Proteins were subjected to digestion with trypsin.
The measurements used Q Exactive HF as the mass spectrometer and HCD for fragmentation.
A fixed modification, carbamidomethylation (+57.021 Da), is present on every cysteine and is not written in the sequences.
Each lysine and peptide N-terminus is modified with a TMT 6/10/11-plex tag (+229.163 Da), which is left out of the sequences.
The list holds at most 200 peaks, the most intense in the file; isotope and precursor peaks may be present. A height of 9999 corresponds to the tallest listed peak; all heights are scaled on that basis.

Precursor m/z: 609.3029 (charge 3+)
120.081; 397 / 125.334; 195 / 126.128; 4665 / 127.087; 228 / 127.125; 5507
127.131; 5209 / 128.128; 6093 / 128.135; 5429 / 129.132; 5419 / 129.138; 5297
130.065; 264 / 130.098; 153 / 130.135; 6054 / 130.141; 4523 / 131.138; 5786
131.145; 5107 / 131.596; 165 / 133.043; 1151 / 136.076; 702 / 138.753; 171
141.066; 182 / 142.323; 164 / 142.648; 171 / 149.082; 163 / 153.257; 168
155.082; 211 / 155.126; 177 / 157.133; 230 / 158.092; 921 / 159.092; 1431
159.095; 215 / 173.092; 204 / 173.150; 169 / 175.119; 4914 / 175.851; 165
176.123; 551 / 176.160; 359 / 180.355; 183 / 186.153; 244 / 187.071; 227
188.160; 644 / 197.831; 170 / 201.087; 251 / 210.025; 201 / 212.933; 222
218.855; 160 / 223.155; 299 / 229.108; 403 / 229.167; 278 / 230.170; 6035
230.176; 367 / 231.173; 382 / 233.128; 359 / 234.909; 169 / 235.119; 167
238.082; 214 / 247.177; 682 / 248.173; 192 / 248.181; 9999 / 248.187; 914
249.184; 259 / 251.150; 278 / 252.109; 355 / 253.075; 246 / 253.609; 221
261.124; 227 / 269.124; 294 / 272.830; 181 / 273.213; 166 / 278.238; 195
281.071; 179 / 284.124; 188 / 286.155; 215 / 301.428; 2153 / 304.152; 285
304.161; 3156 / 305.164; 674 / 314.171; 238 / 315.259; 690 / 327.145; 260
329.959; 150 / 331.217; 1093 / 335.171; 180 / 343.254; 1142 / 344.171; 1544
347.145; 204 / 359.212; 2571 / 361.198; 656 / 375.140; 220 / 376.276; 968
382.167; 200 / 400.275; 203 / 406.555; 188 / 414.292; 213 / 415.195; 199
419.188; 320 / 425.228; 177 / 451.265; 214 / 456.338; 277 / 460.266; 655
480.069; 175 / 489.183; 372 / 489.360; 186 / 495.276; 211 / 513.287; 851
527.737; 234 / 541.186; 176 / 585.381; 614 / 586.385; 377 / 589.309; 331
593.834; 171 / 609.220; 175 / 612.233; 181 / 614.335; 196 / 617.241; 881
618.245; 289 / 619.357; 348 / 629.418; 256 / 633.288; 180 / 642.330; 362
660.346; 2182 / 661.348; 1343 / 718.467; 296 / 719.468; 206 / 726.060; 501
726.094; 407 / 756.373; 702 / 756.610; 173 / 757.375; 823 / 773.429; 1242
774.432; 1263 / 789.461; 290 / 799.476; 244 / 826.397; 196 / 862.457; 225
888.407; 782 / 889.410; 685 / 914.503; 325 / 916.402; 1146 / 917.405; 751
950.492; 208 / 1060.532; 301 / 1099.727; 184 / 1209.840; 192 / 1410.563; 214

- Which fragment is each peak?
  175.119 y1, 361.198 y2, 460.266 y3, 589.309 y4, 660.346 y5, 773.429 y6, 359.212 b1, 513.287 b3, 642.330 b4, 756.373 b6, 916.402 b7, 826.397 b13++, 158.092 y1-NH3, 344.171 y2-NH3, 286.155 y4-H2O++, 495.276 b3-H2O, 331.217 a1, 614.335 a4, 888.407 a7, 284.124 internal PGE, 314.171 internal LAE, 415.195 internal EVW, 133.043 immonium C(cam), 159.092 immonium W, 230.170 intact tag, 126.128 reporter, 127.125 reporter, 127.131 reporter, 128.128 reporter, 128.135 reporter, 129.132 reporter, 129.138 reporter, 130.135 reporter, 130.141 reporter, 131.138 reporter, 131.145 reporter, 159.095 y1-NH3 13C, 176.123 y1 13C, 231.173 intact tag 13C, 661.348 y5 13C, 889.410 a7 13C, 917.405 b7 13C

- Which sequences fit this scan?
  EPGEGGCHLAEVWR
How sure: very high
Runners-up: none